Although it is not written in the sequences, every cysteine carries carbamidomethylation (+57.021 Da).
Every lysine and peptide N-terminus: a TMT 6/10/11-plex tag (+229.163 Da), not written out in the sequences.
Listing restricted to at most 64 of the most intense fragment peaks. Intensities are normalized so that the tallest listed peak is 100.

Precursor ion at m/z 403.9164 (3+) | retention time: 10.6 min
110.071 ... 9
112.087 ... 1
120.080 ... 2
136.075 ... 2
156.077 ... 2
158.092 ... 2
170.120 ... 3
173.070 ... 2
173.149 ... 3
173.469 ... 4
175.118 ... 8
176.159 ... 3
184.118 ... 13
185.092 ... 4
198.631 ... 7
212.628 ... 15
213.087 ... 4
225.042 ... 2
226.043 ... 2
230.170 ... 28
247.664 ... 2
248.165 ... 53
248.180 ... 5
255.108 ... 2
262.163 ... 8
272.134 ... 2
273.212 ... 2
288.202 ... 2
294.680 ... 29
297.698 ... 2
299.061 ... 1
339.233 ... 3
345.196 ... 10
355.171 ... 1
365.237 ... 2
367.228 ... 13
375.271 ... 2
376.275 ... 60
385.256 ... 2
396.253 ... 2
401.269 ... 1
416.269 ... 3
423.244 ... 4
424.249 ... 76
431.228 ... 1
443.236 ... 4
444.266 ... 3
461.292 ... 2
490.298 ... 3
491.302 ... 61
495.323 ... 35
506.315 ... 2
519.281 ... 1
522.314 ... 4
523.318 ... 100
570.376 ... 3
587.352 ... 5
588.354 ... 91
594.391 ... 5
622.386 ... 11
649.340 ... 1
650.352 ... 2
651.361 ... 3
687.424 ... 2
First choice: HGVVPDK
Confidence: 0.99
Share of listed intensity explained: 77% | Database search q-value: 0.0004 | From protein: FAD-binding domain-containing protein (CTHT_0033290, G0S5K6) | Location: 407-413 | Taxon: Chaetomium thermophilum | Neutral mass: 1208.727 Da
Peaks accounted for:
110.071 immonium H
184.118 b1^2+
185.092 internal PD-CO
212.628 b2^2+
213.087 internal PD
230.170 intact tag
262.163 b3^2+
294.680 y3^2+
339.233 a1
367.228 b1
376.275 y1
396.253 a2
424.249 b2
491.302 y2
495.323 a3
523.318 b3
588.354 y3
594.391 a4
622.386 b4
687.424 y4

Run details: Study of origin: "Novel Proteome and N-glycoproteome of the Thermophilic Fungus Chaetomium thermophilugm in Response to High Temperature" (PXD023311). The sample derives from Thermochaetoides thermophila. Experimental condition: strain: CGMCC 3.17990; material: mycelium; medium: CCM medium; time: 3 days growth; temperature: 30, 50 and 55 °C mixed in one TMT set; fraction: 2. Proteolysis was carried out with trypsin. How were the spectra acquired? On Q Exactive Plus, using HCD.